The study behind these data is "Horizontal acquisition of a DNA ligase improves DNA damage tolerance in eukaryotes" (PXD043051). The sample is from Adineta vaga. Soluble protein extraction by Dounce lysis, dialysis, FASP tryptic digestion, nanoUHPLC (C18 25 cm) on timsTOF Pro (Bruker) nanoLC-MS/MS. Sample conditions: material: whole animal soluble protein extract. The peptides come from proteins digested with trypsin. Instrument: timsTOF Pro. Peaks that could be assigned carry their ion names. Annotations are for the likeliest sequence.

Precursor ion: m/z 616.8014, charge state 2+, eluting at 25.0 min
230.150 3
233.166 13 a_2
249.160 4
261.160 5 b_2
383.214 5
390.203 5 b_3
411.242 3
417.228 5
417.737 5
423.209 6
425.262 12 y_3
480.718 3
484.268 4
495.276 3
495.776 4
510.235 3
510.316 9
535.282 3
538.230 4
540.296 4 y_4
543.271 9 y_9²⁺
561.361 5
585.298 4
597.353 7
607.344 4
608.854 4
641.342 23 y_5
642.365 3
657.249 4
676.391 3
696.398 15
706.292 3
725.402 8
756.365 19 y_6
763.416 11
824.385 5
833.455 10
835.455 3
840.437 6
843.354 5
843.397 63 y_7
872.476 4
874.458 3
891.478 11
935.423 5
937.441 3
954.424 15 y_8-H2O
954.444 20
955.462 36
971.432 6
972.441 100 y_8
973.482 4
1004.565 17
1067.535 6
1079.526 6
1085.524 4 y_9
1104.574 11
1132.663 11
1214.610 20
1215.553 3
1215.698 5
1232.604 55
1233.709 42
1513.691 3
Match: FLESDTDHLR [confident]
Precursor error: +4.0 ppm
Explained intensity: 39%
Bond coverage: 7 of 9
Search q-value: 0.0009
Observed mass: 1231.588 Da
Order taken from the database: H8-R10